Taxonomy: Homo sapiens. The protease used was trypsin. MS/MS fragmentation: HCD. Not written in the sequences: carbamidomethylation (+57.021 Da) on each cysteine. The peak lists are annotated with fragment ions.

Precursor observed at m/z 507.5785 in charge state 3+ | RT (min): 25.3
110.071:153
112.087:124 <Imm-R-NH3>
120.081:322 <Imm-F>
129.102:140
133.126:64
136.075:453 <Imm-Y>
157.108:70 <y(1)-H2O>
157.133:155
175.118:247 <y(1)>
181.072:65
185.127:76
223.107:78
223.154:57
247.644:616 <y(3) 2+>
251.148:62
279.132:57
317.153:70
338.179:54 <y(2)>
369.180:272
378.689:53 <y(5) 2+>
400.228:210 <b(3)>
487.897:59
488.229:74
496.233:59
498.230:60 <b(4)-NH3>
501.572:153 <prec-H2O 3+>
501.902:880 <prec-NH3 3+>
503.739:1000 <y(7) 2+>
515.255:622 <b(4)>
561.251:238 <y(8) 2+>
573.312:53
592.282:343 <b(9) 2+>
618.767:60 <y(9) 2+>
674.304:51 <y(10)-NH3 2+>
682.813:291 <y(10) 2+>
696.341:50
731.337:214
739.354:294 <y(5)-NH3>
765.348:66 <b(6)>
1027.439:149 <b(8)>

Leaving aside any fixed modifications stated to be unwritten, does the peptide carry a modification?
The answer is no.

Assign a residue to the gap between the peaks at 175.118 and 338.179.
Gap of 163.061 observed, consistent with residue mass 163.063 for tyrosine (Y).

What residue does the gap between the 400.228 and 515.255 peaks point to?
Difference 115.027, in line with aspartate (D) (residue mass 115.027).

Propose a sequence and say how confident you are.
RKDDSYFDRYR (0.99)

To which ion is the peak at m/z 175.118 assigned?
m/z 175.118, ion y(1), the last residue (R), charge 1+.

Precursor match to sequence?
Computed m/z 507.5795, giving -2.0 ppm error.